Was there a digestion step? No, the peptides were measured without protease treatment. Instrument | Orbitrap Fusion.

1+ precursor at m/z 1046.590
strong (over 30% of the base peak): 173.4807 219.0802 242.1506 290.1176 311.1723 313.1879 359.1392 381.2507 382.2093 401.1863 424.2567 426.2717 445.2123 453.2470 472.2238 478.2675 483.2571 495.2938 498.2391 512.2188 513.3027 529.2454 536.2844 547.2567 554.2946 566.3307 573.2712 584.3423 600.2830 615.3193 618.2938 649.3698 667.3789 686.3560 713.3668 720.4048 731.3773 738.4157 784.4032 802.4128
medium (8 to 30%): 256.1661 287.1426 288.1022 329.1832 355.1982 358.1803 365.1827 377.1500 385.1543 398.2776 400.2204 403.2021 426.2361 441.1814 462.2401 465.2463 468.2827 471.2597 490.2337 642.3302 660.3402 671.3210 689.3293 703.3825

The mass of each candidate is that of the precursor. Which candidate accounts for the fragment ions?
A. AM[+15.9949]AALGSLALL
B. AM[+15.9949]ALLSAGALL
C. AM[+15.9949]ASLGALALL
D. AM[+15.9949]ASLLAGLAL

Answer: C
The b and y ion matches total 5 for A, 5 for B, 8 for C and 5 for D.

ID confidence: almost certain, 99%
Assignments: 219.08 (b(2)), 290.12 (b(3)), 377.15 (b(4)), 490.23 (b(5)), 547.26 (b(6)), 618.29 (b(7)), 731.38 (b(8)), 802.41 (b(9)), 426.24 (b(5)-64), 472.22 (b(5)-18), 483.26 (b(6)-64), 529.25 (b(6)-18), 554.29 (b(7)-64), 600.28 (b(7)-18), 667.38 (b(8)-64), 713.37 (b(8)-18), 738.42 (b(9)-64), 784.40 (b(9)-18), 462.24 (a(5)), 703.38 (a(8)), 242.15 (internal-LGA), 256.17 (internal-ALA), 313.19 (internal-GALA), 329.18 (internal-ASLG)